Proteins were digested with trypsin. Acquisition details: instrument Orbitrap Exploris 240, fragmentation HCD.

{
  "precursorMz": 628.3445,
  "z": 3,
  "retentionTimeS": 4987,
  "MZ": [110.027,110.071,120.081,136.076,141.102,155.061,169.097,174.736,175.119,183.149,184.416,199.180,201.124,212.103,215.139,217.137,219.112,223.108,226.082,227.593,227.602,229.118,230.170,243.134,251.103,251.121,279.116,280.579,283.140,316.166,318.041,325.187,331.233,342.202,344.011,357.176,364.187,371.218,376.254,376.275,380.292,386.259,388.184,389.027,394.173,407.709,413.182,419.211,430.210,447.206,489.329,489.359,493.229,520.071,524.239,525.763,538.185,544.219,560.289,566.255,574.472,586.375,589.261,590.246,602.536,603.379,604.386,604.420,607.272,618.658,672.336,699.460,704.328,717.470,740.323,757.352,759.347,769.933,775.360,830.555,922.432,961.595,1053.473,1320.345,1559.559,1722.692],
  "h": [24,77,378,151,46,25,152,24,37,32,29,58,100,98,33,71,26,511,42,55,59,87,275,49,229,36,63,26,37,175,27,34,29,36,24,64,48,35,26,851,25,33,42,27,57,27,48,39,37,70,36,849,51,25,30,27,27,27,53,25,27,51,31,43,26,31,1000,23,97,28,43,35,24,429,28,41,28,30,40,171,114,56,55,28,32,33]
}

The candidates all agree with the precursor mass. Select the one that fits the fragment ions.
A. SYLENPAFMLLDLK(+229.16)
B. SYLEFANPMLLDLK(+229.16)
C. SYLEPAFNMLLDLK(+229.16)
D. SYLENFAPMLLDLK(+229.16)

Choose A, SYLENPAFMLLDLK(+229.16). The b and y ions that match come to 14 for A, 11 for B, 11 for C and 12 for D.

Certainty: firm, 99%
Annotated peaks:
mz,ion
376.275,y1
489.359,y2
604.386,y3
717.470,y4
830.555,y5
961.595,y6
251.103,b2
364.187,b3
493.229,b4
607.272,b5
704.328,b6
775.360,b7
922.432,b8
1053.473,b9
586.375,y3-H2O
699.460,y4-H2O
589.261,b5-H2O
590.246,b5-NH3
757.352,b7-H2O
223.108,a2
141.102,int. PA-CO
169.097,int. PA
201.124,int. LD-CO
212.103,int. NP
215.139,int. LE-CO
219.112,int. AF
229.118,int. LD
243.134,int. LE
251.121,int. FM-CO
279.116,int. FM
283.140,int. NPA
316.166,int. PAF
342.202,int. LLD
357.176,int. LEN
430.210,int. NPAF
447.206,int. PAFM
560.289,int. PAFML
120.081,imm. F
136.076,imm. Y
230.170,cleaved tag